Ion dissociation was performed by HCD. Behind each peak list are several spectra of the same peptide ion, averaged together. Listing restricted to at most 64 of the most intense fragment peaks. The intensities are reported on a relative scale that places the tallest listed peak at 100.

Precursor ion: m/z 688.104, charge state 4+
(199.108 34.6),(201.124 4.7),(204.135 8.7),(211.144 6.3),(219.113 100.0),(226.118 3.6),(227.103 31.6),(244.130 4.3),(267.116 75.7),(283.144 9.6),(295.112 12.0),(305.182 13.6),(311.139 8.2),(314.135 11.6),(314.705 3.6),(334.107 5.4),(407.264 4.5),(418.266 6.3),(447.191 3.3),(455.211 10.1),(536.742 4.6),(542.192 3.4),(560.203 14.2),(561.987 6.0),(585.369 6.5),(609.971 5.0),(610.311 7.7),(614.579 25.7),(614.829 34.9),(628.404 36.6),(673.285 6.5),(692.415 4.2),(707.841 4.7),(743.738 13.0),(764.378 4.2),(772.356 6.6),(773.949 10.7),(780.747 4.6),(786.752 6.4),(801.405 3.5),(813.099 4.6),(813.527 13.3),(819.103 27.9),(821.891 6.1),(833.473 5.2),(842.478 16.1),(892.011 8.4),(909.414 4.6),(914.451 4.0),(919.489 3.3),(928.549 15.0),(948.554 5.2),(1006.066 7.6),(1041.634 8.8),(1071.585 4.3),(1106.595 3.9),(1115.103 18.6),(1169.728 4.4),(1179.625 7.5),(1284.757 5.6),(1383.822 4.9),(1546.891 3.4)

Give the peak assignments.
199.108 = int. PE-CO, 201.124 = y4-NH3++, 204.135 = y2, 211.144 = int. PL, 227.103 = int. PE, 244.130 = int. DK, 267.116 = a2, 295.112 = b2, 305.182 = y3, 314.135 = int. PES, 314.705 = y6++, 334.107 = int. SMD, 407.264 = y8++, 418.266 = y4, 447.191 = int. SMDI, 560.203 = int. PESMD, 561.987 = y15+++, 585.369 = y11++, 614.579 = y22++++, 614.829 = y22++++ iso1, 628.404 = y6, 673.285 = int. PESMDI, 692.415 = y13++, 743.738 = y20+++, 773.949 = y14++, 786.752 = y21+++, 813.527 = y8, 819.103 = y22+++, 833.473 = y15-H2O++, 842.478 = y15++, 892.011 = y16++, 928.549 = y9, 948.554 = y17++, 1006.066 = y18++, 1041.634 = y10, 1071.585 = y19++, 1106.595 = y20-NH3++, 1115.103 = y20++, 1169.728 = y11, 1179.625 = y21++, 1284.757 = y12, 1383.822 = y13, 1546.891 = y14

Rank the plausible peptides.
1. YMPESMDIVHYVDKLDGKPLLTGK (confidence 0.99)